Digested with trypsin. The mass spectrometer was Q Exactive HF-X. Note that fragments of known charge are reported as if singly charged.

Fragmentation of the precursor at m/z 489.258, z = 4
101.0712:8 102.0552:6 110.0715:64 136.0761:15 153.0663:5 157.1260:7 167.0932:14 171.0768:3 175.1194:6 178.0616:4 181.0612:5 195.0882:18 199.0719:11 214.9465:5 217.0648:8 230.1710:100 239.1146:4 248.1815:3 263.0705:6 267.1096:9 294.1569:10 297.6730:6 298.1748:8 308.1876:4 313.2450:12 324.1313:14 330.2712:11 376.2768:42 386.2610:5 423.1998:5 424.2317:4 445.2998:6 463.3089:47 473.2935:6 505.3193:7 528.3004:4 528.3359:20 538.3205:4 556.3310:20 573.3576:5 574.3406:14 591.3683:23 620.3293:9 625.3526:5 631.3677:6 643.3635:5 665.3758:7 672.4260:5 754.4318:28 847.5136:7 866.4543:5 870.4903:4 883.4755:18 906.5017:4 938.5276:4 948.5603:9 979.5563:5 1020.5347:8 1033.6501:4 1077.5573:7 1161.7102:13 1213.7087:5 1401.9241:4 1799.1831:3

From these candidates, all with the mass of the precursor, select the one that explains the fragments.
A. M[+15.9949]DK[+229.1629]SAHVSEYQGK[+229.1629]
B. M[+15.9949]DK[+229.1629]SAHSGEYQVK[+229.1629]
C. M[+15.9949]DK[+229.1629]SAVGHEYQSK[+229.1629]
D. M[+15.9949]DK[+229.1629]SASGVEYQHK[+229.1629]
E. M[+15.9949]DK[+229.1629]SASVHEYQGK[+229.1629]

(C)
Looking at matched b and y ions, we get 3 for A, 3 for B, 9 for C, 3 for D and 3 for E.

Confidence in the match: 99%
Peak annotations:
cleaved tag: 230.1710
H immonium: 110.0715
y2: 463.3089
y1: 376.2768
y4: 754.4318
y3: 591.3683
b3-CH4SO: 556.3310
y5: 883.4755
Y immonium: 136.0761
y3-NH3: 574.3406
int. GHE: 324.1313
b2-CH4SO: 199.0719
int. VGH: 294.1569
b3: 620.3293
Q immonium: 101.0712
y6: 1020.5347
y7: 1077.5573
E immonium: 102.0552
b2: 263.0705
y2-H2O: 445.2998
int. DK[+229.1629]SA: 631.3677
int. VGHE: 423.1998
y3-H2O: 573.3576
y5-NH3: 866.4543
b4-CH4SO: 643.3635
b7-CH4SO: 870.4903